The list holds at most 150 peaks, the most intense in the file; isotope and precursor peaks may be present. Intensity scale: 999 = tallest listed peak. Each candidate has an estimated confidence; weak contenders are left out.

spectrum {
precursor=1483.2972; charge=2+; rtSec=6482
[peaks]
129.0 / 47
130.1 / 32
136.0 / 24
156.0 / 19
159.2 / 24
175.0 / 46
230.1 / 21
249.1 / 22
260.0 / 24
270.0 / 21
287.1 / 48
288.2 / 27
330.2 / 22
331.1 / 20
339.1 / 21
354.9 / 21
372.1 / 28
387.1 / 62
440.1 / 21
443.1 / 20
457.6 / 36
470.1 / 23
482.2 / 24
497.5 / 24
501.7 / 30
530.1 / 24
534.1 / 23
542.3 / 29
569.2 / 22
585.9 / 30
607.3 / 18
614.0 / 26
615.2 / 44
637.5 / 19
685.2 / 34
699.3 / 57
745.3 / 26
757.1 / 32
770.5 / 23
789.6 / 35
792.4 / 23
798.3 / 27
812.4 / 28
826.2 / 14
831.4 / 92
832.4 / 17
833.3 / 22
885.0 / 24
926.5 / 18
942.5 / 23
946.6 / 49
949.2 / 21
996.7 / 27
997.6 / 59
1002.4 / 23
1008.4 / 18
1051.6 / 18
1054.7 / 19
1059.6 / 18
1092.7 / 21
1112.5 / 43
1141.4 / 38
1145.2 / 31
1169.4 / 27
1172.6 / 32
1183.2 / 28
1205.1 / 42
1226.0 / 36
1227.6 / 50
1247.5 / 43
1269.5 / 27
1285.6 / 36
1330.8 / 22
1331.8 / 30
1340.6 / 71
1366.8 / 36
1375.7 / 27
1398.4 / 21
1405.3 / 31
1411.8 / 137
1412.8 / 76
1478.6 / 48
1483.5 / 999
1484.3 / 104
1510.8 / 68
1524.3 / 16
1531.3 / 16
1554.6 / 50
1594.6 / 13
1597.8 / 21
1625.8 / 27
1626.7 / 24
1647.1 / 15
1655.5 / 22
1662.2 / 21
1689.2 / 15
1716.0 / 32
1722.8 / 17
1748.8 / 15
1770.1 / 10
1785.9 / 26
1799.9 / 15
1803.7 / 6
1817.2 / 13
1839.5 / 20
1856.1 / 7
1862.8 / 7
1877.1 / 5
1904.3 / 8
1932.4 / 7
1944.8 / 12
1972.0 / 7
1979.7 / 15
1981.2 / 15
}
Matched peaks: y1+ = 175.0 | y3+ = 387.1 | y5+ = 615.2 | y7+ = 831.4 | y8+ = 946.6 | y9+ = 1059.6 | y10+ = 1172.6 | y13+ = 1411.8 | y14+ = 1510.8 | y15+ = 1625.8 | y26++ = 1375.7 | b3+ = 287.1 | b7+ = 699.3 | b8+ = 798.3 | b9+ = 926.5 | b10+ = 997.6 | b11+ = 1112.5 | b12+ = 1227.6 | b13+ = 1340.6 | b15+ = 1554.6 | b17+ = 1722.8 | b6-NH3+ = 569.2 | a4+ = 372.1 | a8+ = 770.5 | y7+ isotope = 832.4 | y13+ isotope = 1412.8 | y15+ isotope = 1626.7
Candidate peptides:
1) SQAIEGLVKAN[Deamidated]DIDVPAALIDSEIDVLR (prob. 98%)
Modified residues: deamidation on N11; Monoisotopic mass: 2964.5655 Da; Bond coverage: 19 of 27; Measured neutral mass: 2964.580 Da

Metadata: The proteins underwent trypsin digestion. Spectra from Orbitrap Fusion, fragmentation method HCD. Fragment m/z values are accurate only to about 0.5.